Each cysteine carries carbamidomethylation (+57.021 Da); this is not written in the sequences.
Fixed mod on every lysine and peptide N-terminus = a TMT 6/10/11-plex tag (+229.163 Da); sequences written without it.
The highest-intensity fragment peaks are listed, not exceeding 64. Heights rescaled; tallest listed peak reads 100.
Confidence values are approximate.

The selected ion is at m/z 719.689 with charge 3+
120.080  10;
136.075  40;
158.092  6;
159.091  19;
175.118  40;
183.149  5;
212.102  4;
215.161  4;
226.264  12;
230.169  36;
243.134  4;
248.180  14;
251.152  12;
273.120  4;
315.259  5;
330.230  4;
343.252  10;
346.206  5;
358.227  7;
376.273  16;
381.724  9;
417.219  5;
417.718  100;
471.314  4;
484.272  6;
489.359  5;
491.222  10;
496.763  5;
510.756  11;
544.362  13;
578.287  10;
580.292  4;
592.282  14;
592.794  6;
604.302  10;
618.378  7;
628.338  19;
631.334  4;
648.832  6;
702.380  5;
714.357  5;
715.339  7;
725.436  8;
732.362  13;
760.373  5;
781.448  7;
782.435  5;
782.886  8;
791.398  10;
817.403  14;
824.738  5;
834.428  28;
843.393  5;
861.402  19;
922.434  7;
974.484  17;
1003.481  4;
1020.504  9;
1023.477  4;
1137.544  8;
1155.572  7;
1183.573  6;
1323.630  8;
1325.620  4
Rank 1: RDFADWYLEQLNSDR (confidence 0.99)
Mods: only the fixed ones | Chemical formula: C93[13C]4H142N25[15N]O30 | Backbone bonds with an ion: 9 of 14 | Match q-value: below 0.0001 | Source protein: Ras GTPase-activating-like protein IQGAP3 (IQGAP3, Q86VI3) | Protein's organism: Homo sapiens | Order taken from the database: R1-D2, F3-D5, N12-D14
Matched peaks: [(120.080, "imm. F"), (136.075, "imm. Y"), (158.092, "y1-NH3"), (159.091, "imm. W"), (175.118, "y1"), (230.169, "intact tag"), (243.134, "internal-LE"), (251.152, "b2++"), (273.120, "y2-NH3"), (417.718, "b5++"), (484.272, "b2-NH3"), (491.222, "y4"), (510.756, "b6++"), (592.282, "b7++"), (604.302, "y5"), (631.334, "b3-NH3"), (648.832, "b8++"), (702.380, "b4-NH3"), (714.357, "y6-H2O"), (715.339, "y6-NH3"), (732.362, "y6"), (817.403, "b5-NH3"), (834.428, "b5"), (843.393, "y7-H2O"), (861.402, "y7"), (974.484, "y8"), (1003.481, "b6-NH3"), (1020.504, "b6"), (1137.544, "y9"), (1155.572, "a7"), (1183.573, "b7"), (1323.630, "y10")]

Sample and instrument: The sample was taken from Homo sapiens. Recorded for this sample: strain: SaOS-2; material: osteosarcoma cells; tmt mix: MST4 overexpression and empty vector control, three replicates each. Protease used: trypsin. Peptides were fragmented with HCD and the spectra were recorded on Orbitrap Fusion.